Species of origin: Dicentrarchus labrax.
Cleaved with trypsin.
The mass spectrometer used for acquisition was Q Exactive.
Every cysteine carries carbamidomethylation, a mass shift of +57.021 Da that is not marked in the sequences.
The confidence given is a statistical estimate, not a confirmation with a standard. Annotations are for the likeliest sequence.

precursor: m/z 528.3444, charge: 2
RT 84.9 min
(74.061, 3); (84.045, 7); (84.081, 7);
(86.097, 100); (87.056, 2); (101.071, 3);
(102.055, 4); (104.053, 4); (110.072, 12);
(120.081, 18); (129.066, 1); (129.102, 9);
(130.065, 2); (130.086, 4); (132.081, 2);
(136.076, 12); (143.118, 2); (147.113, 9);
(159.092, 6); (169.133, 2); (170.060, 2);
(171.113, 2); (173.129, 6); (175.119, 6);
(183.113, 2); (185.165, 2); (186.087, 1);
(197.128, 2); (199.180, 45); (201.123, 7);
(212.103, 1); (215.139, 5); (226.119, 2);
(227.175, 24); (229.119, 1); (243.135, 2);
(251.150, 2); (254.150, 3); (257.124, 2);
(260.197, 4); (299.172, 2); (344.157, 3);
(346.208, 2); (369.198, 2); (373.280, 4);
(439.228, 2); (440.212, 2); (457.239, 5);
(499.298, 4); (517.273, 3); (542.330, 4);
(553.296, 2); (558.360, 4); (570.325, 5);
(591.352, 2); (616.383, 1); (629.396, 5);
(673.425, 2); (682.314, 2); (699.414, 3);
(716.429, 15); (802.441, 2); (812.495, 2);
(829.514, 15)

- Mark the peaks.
  147.113 is y1 +K; 260.197 is y2 +I; 373.280 is y3 +I; 558.360 is y5 +GQ; 629.396 is y6 +A; 716.429 is y7 +S; 829.514 is y8 +L; 227.175 is b2 +LL; 129.102 is y1-18; 130.086 is y1-17; 199.180 is a2; 129.066 is int. AG; 173.129 is int. LS-28; 183.113 is int. LS-18; 186.087 is int. GQ; 201.123 is int. LS; 257.124 is int. AGQ; 299.172 is int. GQI; 344.157 is int. SAGQ; 84.045 is imm. Q-17; 84.081 is imm. K-17; 86.097 is imm. L/I; 101.071 is imm. Q

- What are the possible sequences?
  LLLSAGQIIK - 99%

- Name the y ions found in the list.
  y1, y2, y3, y5, y6, y7 and y8.

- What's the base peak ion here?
  m/z 86.097 represents imm. L/I, namely the immonium ion of leucine or isoleucine.

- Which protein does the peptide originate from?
  WD repeat domain 43 (wdr43, A0A8C4NTQ6), residues 175 to 184.